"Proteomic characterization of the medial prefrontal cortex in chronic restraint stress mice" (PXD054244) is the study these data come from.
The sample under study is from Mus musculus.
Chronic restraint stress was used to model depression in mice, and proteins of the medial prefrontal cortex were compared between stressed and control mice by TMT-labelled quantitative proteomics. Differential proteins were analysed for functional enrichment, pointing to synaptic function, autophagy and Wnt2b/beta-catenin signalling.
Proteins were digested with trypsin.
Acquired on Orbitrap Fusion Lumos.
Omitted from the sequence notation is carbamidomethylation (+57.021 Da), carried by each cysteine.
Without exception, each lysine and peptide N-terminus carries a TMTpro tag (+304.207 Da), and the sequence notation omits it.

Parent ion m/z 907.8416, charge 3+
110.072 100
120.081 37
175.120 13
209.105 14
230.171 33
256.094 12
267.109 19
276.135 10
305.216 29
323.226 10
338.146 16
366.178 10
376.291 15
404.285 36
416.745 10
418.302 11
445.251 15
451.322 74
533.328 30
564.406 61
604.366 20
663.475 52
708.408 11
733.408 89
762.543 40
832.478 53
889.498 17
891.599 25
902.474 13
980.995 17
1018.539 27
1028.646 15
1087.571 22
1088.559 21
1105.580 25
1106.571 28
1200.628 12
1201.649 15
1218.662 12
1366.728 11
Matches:
1) VEAEVGESLFQEAHEVVLK: high, 99%
Modifications: only the fixed ones | Molecular formula: C110[13C]14H199N25[15N]4O38 | Bond coverage: 14 of 18 | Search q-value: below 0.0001 | Protein: Glutathione S-transferase theta-3 (Gstt3, Q99L20) | Protein positions: 198-216 | Protein's organism: Mus musculus | Precursor neutral mass: 2720.503 Da | Stretches of unproven order: F10-A13, H14-E15
Annotation: {"110.072": "imm(H)", "120.081": "imm(F)", "209.105": "int AH", "267.109": "int HE", "276.135": "int FQ", "305.216": "whole tag", "338.146": "int EAH", "366.178": "int HEV", "376.291": "a1", "404.285": "b1", "451.322": "y1", "533.328": "b2", "564.406": "y2", "604.366": "b3", "663.475": "y3", "733.408": "b4", "762.543": "y4", "832.478": "b5", "889.498": "b6", "1018.539": "b7", "1028.646": "y6", "1087.571": "b8-H2O", "1105.580": "b8", "1218.662": "b9"}